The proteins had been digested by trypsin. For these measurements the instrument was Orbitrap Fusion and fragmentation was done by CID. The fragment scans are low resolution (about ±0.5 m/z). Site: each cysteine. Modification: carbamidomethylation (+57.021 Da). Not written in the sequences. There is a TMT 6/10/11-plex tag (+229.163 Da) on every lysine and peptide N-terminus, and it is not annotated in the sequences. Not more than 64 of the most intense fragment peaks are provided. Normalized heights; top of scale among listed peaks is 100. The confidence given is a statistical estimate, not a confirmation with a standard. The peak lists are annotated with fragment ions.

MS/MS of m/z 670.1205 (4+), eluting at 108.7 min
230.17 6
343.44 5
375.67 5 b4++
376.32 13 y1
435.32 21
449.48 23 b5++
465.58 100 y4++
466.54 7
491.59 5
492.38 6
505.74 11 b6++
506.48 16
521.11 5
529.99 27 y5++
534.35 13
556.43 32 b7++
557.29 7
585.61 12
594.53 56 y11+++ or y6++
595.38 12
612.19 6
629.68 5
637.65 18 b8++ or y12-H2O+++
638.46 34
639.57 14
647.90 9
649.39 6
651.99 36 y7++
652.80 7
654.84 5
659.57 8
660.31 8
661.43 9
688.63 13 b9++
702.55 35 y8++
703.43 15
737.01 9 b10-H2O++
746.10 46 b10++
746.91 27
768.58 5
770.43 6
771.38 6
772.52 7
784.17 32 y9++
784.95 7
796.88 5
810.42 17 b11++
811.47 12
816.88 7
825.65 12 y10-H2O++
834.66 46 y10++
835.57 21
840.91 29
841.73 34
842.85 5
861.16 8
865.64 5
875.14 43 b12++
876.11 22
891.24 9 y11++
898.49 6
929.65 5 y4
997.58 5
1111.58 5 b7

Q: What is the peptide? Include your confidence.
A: RGFCFITYTDEEPVKK
Probability: 99%
Also possible: none

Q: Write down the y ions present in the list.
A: y1, y4, y5, y7, y8, y9, y10 and y11.

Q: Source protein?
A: Heterogeneous nuclear ribonucleoprotein D-like (HNRNPDL, O14979), residues 274 to 289.

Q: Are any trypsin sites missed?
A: Missed sites: 2, after R1 and K15.